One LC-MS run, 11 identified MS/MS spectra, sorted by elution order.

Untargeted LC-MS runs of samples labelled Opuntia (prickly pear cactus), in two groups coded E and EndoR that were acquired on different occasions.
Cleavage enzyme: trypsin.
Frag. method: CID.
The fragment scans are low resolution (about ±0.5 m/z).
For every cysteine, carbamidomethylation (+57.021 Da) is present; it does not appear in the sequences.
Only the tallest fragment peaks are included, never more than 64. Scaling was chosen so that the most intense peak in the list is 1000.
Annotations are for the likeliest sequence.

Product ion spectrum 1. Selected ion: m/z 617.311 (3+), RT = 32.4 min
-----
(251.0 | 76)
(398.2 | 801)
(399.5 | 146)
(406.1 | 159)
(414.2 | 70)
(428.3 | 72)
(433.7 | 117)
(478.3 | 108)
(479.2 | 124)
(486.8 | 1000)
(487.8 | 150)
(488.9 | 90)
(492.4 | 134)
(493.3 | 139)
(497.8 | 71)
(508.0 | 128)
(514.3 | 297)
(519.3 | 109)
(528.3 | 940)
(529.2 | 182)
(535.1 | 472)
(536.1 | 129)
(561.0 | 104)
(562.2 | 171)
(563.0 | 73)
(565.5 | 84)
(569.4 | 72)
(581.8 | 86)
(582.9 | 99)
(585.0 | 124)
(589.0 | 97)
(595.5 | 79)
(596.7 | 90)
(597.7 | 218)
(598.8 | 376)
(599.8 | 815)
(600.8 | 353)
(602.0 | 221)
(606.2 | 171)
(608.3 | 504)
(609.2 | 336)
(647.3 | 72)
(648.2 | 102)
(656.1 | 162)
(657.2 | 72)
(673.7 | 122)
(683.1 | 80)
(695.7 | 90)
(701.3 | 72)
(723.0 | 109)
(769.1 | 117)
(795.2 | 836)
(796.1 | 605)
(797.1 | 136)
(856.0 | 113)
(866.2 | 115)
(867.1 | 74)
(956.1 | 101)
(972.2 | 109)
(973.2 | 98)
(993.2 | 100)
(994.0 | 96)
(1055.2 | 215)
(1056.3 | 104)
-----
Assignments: y7^2+ (398.2) | y4 (406.1) | y8^2+ (433.7) | b9^2+ (492.4) | y9^2+ (497.8) | b10-H2O^2+ (519.3) | b10^2+ (528.3) | y10^2+ (562.2) | y11^2+ (597.7) | y12^2+ (647.3) | b6 (656.1) | b6 isotope (657.2) | b13^2+ (723.0) | y7 (795.2) | y8 (866.2) | y8 isotope (867.1) | b10 (1055.2) | b10 isotope (1056.3)
Peptide candidates:
1) AKDIEVAEQAPEYSATK | 99%
Matched intensity: 34%
Backbone bonds with an ion: 7 of 16
Measured neutral mass: 1848.911 Da

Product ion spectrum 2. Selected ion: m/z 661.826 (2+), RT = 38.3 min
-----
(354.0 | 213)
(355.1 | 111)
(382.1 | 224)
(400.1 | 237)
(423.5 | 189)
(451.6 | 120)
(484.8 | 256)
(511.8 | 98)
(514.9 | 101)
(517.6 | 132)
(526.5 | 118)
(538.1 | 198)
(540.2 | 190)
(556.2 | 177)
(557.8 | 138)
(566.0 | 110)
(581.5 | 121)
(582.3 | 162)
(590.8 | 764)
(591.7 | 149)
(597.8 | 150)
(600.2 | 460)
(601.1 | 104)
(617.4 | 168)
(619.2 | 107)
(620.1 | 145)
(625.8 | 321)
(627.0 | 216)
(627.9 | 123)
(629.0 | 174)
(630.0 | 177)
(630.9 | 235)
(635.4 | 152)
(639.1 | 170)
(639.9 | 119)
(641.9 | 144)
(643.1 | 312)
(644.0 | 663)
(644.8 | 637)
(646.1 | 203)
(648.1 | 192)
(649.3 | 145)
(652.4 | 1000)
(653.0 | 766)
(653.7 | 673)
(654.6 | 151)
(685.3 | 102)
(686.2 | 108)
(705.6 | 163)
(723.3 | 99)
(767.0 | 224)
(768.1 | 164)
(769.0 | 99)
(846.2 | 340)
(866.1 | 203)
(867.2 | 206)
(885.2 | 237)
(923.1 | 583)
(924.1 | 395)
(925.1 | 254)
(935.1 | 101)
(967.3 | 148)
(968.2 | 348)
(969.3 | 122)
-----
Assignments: b5-H2O (382.1) | b5 (400.1) | b7-H2O (538.1) | y10^2+ (540.2) | b7 (556.2) | y11^2+ (590.8) | y5 (620.1) | precursor-H2O^2+ (652.4) | y6 (767.0) | y7 (866.1) | y8 (923.1) | y8 isotope (924.1)
Peptide candidates:
1) AATGVGVM[Oxidation]MNDLK | 95%
Matched intensity: 28%
Backbone bonds with an ion: 6 of 12
Measured neutral mass: 1321.637 Da

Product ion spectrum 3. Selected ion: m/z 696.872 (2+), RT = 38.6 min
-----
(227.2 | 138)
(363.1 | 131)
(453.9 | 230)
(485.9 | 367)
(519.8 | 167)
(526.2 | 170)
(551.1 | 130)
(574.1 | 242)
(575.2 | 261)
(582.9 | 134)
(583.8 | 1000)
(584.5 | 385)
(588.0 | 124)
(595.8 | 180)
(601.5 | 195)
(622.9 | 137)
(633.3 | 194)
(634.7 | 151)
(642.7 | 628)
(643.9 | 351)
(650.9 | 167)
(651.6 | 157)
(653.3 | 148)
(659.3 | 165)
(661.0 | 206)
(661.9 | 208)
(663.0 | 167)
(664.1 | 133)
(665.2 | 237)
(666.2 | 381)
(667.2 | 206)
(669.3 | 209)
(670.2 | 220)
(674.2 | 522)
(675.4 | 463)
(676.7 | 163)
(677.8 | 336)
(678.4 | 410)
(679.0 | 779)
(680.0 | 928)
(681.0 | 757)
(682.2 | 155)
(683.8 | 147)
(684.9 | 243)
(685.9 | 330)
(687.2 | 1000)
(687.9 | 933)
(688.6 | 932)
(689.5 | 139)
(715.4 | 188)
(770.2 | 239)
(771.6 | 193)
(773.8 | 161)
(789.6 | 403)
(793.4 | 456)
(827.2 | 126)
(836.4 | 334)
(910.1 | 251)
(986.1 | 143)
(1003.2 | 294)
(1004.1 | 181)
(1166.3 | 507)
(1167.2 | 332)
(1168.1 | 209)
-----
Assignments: b2 (227.2) | y10^2+ (583.8) | y6 (659.3)
Peptide candidates:
1) LIYTNENGEIVK | 90%
Matched intensity: 6%
Backbone bonds with an ion: 2 of 11
Measured neutral mass: 1391.729 Da

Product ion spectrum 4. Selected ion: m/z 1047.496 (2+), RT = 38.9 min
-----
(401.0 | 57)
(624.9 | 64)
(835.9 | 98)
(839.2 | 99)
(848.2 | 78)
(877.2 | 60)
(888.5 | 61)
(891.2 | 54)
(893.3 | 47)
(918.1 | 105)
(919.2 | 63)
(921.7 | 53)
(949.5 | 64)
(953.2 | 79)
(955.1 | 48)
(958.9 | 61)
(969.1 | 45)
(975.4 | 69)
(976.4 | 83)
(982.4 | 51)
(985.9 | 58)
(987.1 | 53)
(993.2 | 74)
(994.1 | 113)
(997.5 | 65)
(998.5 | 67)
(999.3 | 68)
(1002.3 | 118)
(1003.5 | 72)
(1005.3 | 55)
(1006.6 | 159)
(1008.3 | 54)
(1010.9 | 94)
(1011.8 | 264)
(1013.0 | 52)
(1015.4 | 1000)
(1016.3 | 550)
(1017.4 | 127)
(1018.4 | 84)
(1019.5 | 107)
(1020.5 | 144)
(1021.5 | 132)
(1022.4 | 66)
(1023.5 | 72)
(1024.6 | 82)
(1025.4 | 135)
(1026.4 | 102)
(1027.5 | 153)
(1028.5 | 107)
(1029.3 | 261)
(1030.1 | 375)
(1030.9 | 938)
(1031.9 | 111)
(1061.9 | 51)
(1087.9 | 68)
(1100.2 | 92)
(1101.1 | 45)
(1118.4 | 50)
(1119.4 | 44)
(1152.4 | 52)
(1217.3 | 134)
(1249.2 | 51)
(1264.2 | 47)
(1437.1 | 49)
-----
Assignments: y3 (401.0) | b7 (877.2) | y8 (918.1) | y8 isotope (919.2) | b8 (976.4) | y10-H2O (1100.2) | y10-H2O isotope (1101.1) | y10 (1118.4) | y10 isotope (1119.4) | y11 (1217.3)
Peptide candidates:
1) [Acetyl]-M[Oxidation]EGKEEDVSLGANKFPER | 90%
Matched intensity: 9%
Backbone bonds with an ion: 4 of 17
Measured neutral mass: 2092.977 Da

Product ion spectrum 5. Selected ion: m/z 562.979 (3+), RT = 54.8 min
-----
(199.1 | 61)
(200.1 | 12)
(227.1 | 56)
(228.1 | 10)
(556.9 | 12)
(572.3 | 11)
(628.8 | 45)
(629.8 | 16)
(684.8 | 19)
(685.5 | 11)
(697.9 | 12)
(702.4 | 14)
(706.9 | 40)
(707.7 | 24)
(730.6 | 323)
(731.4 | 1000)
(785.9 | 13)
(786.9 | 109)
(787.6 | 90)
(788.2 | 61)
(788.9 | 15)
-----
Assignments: a2 (199.1) | b2 (227.1) | y12^2+ (628.8) | y14^2+ (730.6) | y15^2+ (786.9)
Peptide candidates:
1) IIGFIHYGPAGVVTDK | 90%
Matched intensity: 30%
Backbone bonds with an ion: 3 of 15
Measured neutral mass: 1685.915 Da

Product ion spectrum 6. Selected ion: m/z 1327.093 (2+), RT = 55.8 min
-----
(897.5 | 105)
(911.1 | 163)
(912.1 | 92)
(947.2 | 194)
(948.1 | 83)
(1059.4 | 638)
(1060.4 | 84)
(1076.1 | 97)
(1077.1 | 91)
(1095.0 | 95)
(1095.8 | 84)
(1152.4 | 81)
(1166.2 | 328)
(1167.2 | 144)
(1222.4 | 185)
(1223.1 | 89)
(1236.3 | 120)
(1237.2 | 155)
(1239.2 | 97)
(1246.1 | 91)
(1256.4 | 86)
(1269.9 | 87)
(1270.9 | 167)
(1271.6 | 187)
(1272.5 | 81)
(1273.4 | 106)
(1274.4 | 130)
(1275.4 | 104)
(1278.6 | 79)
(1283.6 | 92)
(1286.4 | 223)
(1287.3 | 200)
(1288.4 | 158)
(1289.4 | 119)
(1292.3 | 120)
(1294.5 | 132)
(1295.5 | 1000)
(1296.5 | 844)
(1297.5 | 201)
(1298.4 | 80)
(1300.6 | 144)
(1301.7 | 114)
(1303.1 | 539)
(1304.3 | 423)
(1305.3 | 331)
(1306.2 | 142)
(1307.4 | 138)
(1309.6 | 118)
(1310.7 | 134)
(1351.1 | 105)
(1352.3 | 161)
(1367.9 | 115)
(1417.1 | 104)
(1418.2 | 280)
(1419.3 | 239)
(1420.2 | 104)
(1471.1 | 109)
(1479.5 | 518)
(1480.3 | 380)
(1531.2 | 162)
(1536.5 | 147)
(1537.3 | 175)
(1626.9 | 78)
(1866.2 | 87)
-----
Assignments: y9 (947.2) | y9 isotope (948.1) | y10 (1076.1) | b11 (1236.3) | y13-NH3 (1286.4) | y13-NH3 isotope (1287.3) | y13 (1303.1) | y13 isotope (1304.3)
Peptide candidates:
1) LPGYGM[Oxidation]CTNIINGGLECGGQGPDTR | 90%
Matched intensity: 16%
Backbone bonds with an ion: 4 of 24
Measured neutral mass: 2652.171 Da

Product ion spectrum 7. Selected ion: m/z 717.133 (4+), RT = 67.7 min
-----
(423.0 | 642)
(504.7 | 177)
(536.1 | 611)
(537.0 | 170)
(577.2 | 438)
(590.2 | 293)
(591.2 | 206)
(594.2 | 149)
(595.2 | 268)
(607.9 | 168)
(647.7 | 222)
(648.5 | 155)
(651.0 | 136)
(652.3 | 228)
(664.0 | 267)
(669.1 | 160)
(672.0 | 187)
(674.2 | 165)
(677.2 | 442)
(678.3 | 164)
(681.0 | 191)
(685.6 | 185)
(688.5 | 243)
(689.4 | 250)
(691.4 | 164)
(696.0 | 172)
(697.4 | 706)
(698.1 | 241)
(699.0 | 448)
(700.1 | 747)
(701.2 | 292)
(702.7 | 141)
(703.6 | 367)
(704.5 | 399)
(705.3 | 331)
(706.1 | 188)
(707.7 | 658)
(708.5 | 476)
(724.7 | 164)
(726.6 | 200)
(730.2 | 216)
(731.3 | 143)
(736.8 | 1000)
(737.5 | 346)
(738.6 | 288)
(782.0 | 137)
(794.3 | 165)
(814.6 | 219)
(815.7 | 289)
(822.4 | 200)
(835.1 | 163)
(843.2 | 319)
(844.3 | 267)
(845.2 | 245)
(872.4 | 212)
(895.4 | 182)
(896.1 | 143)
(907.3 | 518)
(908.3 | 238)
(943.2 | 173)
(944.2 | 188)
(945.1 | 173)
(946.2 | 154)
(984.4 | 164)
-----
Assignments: y6 (677.2) | y6 isotope (678.3) | b14^2+ (697.4) | y14^2+ (736.8) | y17^2+ (872.4)
Peptide candidates:
1) VPPQTSAIITNDGVGINPQQSAGNVFLK | 90%
Matched intensity: 14%
Backbone bonds with an ion: 3 of 27
Measured neutral mass: 2864.503 Da

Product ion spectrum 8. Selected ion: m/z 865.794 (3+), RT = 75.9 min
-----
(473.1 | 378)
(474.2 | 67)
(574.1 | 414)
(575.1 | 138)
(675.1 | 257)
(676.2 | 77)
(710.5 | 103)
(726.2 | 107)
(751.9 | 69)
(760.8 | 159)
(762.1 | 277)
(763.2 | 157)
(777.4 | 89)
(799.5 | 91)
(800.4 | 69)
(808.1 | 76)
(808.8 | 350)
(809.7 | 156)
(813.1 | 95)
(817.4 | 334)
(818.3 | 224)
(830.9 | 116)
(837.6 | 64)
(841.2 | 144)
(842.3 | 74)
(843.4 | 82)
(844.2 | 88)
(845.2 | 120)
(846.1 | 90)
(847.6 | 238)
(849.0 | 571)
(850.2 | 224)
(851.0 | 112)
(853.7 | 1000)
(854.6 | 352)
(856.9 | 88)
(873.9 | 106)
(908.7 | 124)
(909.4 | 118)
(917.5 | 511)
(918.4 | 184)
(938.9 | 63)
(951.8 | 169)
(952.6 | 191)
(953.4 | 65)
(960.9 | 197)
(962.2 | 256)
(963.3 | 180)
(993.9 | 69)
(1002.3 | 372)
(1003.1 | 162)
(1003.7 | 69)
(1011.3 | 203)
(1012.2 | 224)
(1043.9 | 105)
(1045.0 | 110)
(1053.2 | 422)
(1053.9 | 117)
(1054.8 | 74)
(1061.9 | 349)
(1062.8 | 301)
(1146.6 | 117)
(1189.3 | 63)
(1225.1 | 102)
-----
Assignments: y5 (473.1) | y5 isotope (474.2) | y6 (574.1) | y6 isotope (575.1) | y7 (675.1) | b12^2+ (710.5) | b13^2+ (760.8) | y8 (762.1) | y8 isotope (763.2) | b14-H2O^2+ (808.1) | b14^2+ (817.4) | y16^2+ (830.9) | y9 (849.0) | b15^2+ (873.9) | b16^2+ (917.5) | y18^2+ or b17-H2O^2+ (951.8) | b17^2+ (960.9) | y10 (962.2) | y10 isotope (963.3) | b18-H2O^2+ (1002.3) | b18^2+ (1011.3) | b19^2+ (1061.9) | b22^2+ (1189.3) | b23^2+ (1225.1)
Peptide candidates:
1) IDHLQSQINELQTLLSSTTPASAK | 99%
Matched intensity: 46%
Backbone bonds with an ion: 11 of 23
Measured neutral mass: 2594.360 Da

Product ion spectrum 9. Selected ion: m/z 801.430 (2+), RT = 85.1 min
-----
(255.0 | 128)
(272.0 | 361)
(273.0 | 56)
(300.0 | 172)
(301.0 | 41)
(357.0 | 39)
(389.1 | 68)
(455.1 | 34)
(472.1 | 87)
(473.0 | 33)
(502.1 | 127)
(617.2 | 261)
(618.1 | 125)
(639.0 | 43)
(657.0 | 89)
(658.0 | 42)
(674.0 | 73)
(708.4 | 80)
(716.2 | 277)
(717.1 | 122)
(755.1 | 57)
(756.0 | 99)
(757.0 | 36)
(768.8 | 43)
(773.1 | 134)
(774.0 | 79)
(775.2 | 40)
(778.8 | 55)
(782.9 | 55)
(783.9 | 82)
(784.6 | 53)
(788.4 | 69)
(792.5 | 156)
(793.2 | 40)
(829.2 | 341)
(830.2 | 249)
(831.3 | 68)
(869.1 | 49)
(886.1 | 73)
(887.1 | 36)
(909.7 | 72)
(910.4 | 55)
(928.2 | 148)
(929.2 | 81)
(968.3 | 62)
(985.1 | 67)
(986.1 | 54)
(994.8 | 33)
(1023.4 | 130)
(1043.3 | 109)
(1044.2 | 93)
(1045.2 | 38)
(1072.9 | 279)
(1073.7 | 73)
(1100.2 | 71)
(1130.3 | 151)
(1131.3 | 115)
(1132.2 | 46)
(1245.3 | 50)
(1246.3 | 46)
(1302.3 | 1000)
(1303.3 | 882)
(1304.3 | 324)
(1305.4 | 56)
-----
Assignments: a2 (272.0) | b2 (300.0) | b3 (357.0) | y3 (389.1) | b4 (472.1) | b4 isotope (473.0) | y4 (502.1) | y5 (617.2) | y5 isotope (618.1) | b6 (674.0) | y13^2+ (708.4) | y6 (716.2) | y6 isotope (717.1) | b7-H2O (755.1) | b7 (773.1) | b7 isotope (774.0) | precursor-H2O^2+ (792.5) | y7 (829.2) | b8 (886.1) | b8 isotope (887.1) | y8 (928.2) | y8 isotope (929.2) | b9 (985.1) | b9 isotope (986.1) | y9 (1043.3) | b10 (1100.2) | y10 (1130.3) | y10 isotope (1131.3) | y12 (1302.3) | y12 isotope (1303.3)
Peptide candidates:
1) WIGDSDVIVDLLEK | 90%
Matched intensity: 66%
Backbone bonds with an ion: 11 of 13
Measured neutral mass: 1600.845 Da

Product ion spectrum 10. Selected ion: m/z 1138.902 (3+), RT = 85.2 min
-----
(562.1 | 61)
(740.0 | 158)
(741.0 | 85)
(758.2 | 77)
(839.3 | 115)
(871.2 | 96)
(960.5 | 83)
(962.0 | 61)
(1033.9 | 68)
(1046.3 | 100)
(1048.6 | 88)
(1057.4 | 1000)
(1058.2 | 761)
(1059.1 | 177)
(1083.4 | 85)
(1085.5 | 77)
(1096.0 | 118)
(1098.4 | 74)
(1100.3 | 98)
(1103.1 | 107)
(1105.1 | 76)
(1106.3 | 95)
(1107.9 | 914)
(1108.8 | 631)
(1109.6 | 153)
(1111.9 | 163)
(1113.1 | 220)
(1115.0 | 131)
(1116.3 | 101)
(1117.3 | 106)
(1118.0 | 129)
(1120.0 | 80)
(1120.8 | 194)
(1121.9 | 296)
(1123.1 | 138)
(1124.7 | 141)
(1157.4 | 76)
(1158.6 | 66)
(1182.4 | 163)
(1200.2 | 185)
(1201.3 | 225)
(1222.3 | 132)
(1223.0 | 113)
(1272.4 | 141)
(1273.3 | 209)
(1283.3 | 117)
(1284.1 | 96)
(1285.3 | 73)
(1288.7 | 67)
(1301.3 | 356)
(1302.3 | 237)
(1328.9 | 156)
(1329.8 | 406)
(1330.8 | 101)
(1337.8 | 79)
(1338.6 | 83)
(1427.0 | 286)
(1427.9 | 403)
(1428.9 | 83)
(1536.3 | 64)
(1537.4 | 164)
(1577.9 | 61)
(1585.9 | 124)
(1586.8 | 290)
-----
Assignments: b5 (562.1) | y6 (740.0) | y6 isotope (741.0) | b7 (758.2) | y7 (839.3) | b8 (871.2) | y19^2+ (1057.4) | y9 (1085.5) | y20^2+ (1107.9) | b21^2+ (1121.9) | y21^2+ (1157.4) | b11 (1200.2) | y22^2+ (1222.3) | y23^2+ (1272.4) | b12-H2O (1283.3) | b12-H2O isotope (1284.1) | b24^2+ (1288.7) | b12 (1301.3) | b12 isotope (1302.3) | y24^2+ or b25-H2O^2+ (1328.9) | b25^2+ (1337.8) | y26^2+ (1427.0) | b28^2+ (1536.3) | b29^2+ (1585.9) | y29^2+ (1586.8)
Peptide candidates:
1) IEM[Oxidation]TAPVITEVTPSDGPLCQSSFVVSFYVPK | 90%
Matched intensity: 45%
Backbone bonds with an ion: 14 of 30
Measured neutral mass: 3413.684 Da

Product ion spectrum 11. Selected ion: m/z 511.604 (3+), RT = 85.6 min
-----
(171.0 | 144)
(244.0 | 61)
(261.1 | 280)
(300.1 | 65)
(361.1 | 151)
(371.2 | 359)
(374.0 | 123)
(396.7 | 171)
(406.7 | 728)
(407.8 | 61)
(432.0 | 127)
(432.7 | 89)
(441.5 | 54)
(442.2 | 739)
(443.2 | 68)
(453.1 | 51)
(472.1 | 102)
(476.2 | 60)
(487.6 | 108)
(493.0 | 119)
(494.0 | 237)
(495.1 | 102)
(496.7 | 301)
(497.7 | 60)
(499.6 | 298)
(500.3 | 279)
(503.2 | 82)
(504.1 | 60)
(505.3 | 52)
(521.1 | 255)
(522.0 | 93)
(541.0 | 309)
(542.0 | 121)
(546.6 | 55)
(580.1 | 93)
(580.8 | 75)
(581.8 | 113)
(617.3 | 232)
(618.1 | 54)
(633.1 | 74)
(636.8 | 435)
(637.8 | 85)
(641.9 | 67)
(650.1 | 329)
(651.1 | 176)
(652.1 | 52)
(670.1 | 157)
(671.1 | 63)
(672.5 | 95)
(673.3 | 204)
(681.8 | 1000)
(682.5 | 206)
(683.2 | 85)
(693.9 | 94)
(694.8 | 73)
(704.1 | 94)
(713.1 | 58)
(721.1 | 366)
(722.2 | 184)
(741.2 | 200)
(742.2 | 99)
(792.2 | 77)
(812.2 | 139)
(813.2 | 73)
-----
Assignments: b2 (171.0) | y2-NH3 (244.0) | y2 or y4^2+ (261.1) | b3 (300.1) | y6^2+ (361.1) | b8^2+ or b4 (371.2) | y3 (374.0) | y7^2+ (396.7) | b9^2+ (406.7) | y8^2+ (432.0) | b10^2+ or b5 (442.2) | y9^2+ (496.7) | y4-H2O (503.2) | y4 (521.1) | y4 isotope (522.0) | b6 (541.0) | b6 isotope (542.0) | b12^2+ (580.1) | y11^2+ (581.8) | y12^2+ (617.3) | y5-NH3 (633.1) | b13^2+ (636.8) | y5 (650.1) | y5 isotope (651.1) | b7 (670.1) | b7 isotope (671.1) | y13^2+ (681.8) | b14^2+ (693.9) | y6-NH3 (704.1) | y6 (721.1) | y6 isotope (722.2) | b8 (741.2) | b8 isotope (742.2) | y7 (792.2) | b9 (812.2) | b9 isotope (813.2)
Peptide candidates:
1) GLEAAVEAAAEFLNK | 99%
Matched intensity: 74%
Backbone bonds with an ion: 12 of 14
Measured neutral mass: 1531.790 Da